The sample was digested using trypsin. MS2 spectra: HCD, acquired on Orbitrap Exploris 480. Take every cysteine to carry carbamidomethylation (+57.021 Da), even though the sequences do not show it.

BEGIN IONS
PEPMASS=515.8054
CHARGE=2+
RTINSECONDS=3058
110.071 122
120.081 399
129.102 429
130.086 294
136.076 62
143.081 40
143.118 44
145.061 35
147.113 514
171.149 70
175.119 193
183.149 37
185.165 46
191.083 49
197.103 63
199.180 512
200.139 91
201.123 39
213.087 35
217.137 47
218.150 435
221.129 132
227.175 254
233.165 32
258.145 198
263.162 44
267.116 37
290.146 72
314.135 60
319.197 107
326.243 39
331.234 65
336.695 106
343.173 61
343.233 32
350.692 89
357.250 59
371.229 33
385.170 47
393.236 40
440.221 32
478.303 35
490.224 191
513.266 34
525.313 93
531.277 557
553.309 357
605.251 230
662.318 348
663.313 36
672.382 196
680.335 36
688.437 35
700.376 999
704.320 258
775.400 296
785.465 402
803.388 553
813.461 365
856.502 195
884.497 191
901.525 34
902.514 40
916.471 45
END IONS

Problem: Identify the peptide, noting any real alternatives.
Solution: GREPIFIAK
Estimated confidence: high, 99%

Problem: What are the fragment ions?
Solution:
ion	m/z
imm. F	120.081
y1-H2O	129.102
y1-NH3	130.086
y1	147.113
b2-NH3	197.103
y2-H2O	200.139
y2-NH3	201.123
y2	218.150
y3	331.234
b3	343.173
b6^2+	350.692
b4	440.221
y4	478.303
a5	525.313
b5	553.309
a6	672.382
y6	688.437
b6	700.376
a7	785.465
b7	813.461
a8	856.502
b8	884.497

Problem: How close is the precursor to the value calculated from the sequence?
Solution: Referenced to the computed m/z of 515.8058, the error is -0.8 ppm.